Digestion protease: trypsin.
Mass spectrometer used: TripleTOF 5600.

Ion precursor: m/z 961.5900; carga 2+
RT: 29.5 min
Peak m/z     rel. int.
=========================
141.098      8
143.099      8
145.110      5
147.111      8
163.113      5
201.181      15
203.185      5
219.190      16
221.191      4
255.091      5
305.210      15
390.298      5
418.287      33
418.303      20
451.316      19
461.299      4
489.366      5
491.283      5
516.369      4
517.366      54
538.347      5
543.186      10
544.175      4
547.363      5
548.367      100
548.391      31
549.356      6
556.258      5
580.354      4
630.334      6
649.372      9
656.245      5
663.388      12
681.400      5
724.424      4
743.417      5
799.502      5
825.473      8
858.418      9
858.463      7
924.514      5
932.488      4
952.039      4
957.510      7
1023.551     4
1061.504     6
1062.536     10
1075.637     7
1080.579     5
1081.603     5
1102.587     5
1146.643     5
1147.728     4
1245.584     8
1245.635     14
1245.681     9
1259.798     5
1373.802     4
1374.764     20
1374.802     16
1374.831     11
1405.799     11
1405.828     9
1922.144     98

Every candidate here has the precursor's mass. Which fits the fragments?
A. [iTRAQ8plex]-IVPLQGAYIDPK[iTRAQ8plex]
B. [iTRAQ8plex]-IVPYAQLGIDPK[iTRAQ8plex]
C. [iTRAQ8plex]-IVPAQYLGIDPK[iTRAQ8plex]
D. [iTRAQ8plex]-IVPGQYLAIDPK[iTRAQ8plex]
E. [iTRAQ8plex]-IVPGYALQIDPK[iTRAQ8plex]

D, sequence [iTRAQ8plex]-IVPGQYLAIDPK[iTRAQ8plex].

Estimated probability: 99%
Ions assigned: intact tag 305.210, a1 390.298, b1 418.303, y1 451.316, a2 489.366, b2 517.366, y2 548.367, y3 663.388, b5 799.502, b7 1075.637, b10 1374.802, y10 1405.799